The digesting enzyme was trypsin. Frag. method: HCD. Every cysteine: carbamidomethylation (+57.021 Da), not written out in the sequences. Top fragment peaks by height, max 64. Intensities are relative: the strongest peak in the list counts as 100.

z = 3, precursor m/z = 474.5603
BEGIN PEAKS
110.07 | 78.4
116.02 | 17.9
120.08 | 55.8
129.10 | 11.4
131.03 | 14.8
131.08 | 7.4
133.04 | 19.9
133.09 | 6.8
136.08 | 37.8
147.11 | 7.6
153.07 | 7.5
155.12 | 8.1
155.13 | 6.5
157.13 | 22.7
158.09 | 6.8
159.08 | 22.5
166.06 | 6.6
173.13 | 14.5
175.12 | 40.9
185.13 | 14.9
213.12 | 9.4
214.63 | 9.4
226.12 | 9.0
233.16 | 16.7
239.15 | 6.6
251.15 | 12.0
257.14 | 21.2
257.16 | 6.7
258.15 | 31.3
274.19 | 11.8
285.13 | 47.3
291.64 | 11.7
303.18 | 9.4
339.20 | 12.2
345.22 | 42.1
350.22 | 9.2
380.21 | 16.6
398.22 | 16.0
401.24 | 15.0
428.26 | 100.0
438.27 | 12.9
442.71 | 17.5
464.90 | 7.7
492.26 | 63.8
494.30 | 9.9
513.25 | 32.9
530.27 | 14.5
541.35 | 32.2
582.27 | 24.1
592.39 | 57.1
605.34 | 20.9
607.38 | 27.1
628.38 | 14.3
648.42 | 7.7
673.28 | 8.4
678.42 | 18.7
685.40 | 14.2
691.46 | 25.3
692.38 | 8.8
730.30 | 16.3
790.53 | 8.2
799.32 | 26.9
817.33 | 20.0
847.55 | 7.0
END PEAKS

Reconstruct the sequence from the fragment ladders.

With m/z 474.5603 and charge 3+, the precursor has a neutral mass of 1420.659 Da.

y-ion series, C-terminus onward, starting at 19.018 (water plus a proton):
y1 175.12: +156.10 = R
y2 274.19: +99.07 = V
y3 345.22: +71.03 = A
y4 492.26: +147.04 = M(+15.99)
y5 605.34: +113.08 = L/I
y6 692.38: +87.04 = S
Beyond the last y ion, up to the whole peptide (MH+): 729.29 = residues left unassigned

b-ion ladder, read starting at the N-terminus, from a single proton (1.007):
b2 285.13: +284.12 = a gap that could be F + H
b3 398.22: +113.09 = L/I
b4 513.25: +115.03 = D
b5 673.28: +160.03 = C(+57.02)
b6 730.30: +57.02 = G
b7 817.33: +87.03 = S

Putting the steps together: [284.12]LDCGSLM[Oxidation]AVR. This is not a full sequence. Any L could be I.

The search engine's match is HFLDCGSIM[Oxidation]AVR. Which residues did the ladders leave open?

- HF: calculated 284.127, observed 284.12
Its calculated mass is 1420.659 Da, and the precursor gives 1420.659.

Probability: 99%
Marked peaks: 175.12 -> y1, 274.19 -> y2, 345.22 -> y3, 492.26 -> y4, 605.34 -> y5, 303.18 -> y5^2, 692.38 -> y6, 285.13 -> b2, 398.22 -> b3, 513.25 -> b4, 673.28 -> b5, 730.30 -> b6, 817.33 -> b7, 158.09 -> y1-NH3, 257.16 -> y2-NH3, 428.26 -> y4-CH4SO, 541.35 -> y5-CH4SO, 628.38 -> y6-CH4SO, 685.40 -> y7-CH4SO, 380.21 -> b3-H2O, 799.32 -> b7-H2O, 257.14 -> a2, 258.15 -> int GSI, 110.07 -> imm(H), 120.08 -> imm(F), 133.04 -> imm(C(cam))